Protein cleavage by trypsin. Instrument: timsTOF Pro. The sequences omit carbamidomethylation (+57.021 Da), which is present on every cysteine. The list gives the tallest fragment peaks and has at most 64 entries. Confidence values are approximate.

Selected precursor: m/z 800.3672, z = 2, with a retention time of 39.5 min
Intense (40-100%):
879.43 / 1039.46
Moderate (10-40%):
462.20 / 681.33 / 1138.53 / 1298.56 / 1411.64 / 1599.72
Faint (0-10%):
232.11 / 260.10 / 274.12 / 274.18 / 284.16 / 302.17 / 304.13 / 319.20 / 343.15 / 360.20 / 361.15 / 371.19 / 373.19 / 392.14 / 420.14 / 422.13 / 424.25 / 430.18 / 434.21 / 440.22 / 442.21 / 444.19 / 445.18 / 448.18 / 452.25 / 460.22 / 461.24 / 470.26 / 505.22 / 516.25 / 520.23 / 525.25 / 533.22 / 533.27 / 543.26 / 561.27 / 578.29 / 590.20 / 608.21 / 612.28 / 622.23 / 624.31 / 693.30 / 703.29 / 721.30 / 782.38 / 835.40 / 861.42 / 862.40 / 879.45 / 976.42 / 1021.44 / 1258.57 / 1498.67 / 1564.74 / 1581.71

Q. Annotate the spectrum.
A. 360.20: y3, 461.24: y4, 624.31: y5, 681.33: y6, 782.38: y7, 879.43: y8, 440.22: y8(2+), 1039.46: y9, 520.23: y9(2+), 1138.53: y10, 1298.56: y11, 1411.64: y12, 1498.67: y13, 302.17: b3, 462.20: b4, 561.27: b5, 721.30: b6, 976.42: b9, 861.42: y8-18, 862.40: y8-17, 1021.44: y9-18, 284.16: b3-18, 444.19: b4-18, 543.26: b5-18, 703.29: b6-18, 274.18: a3, 434.21: a4, 533.27: a5, 693.30: a6, 1599.72: parent, 232.11: int(CV-28), 260.10: int(CV), 274.12: int(IC), 361.15: int(SIC), 373.19: int(ICV), 420.14: int(CVC), 460.22: int(SICV), 533.22: int(ICVC)

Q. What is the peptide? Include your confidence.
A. TSICVCPTGYTGQR 0.99

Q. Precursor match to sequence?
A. m/z (calc) = 800.3663; error = +1.1 ppm.

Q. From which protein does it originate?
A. Versican core protein (vcanb, A0A8K9X144, Oncorhynchus mykiss), residues 1258 to 1271 (not unique: other genes encoding it, 1).

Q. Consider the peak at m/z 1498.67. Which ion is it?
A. Identity of m/z 1498.67: y13 - the last 13 residues (SICVCPTGYTGQR), charge 1+.